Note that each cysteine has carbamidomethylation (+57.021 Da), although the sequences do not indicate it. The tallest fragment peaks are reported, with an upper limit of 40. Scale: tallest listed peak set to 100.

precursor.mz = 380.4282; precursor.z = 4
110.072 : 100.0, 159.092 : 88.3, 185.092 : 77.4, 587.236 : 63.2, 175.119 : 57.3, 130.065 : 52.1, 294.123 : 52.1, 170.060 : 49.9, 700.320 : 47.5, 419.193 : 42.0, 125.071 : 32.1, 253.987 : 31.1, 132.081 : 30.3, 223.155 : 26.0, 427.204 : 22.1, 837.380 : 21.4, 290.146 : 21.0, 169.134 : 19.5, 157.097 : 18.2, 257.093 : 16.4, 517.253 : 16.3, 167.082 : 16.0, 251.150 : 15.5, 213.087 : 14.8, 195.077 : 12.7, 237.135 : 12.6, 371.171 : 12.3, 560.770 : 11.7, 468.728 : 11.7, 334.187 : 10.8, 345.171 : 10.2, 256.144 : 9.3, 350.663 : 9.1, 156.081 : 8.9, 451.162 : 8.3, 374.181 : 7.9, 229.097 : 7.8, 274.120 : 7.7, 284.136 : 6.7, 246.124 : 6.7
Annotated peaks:
175.12 y1
290.15 y2
427.20 y3
587.24 y4
294.12 y4^2+
700.32 y5
350.66 y5^2+
837.38 y6
419.19 y6^2+
468.73 y7^2+
517.25 y8^2+
345.17 y8^3+
560.77 y9^2+
374.18 y9^3+
213.09 b2
195.08 b2-18
185.09 a2
371.17 a3
223.16 HI-28 internal
237.14 VH internal
246.12 WS-28 internal
251.15 HI internal
274.12 WS internal
334.19 PVH internal
110.07 Imm-H
159.09 Imm-W
Peptide: DPWSPVHICHDR
Confidence in the match: almost certain
Modifications: only the fixed ones | Elemental formula: C66H95N21O19S | Error: +0.2 ppm | Share of listed intensity explained: 72% | Cleavages seen: 10 of 11 | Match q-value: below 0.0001 | Protein match: Uncharacterized protein (LtaPh_1504100, A0A640KC04) | Protein positions: 391-402 | Taxon: Leishmania tarentolae | Observed mass: 1517.684 Da | Residues the ladder does not order: D1-P2

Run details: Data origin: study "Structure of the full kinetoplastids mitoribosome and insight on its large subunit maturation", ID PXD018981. The study covers Leishmania tarentolae and Trypanosoma cruzi cruzi. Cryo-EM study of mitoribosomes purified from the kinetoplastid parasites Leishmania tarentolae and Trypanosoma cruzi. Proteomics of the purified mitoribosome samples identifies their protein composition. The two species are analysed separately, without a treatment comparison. The digesting enzyme was trypsin. Spectra from Q Exactive, fragmentation method HCD.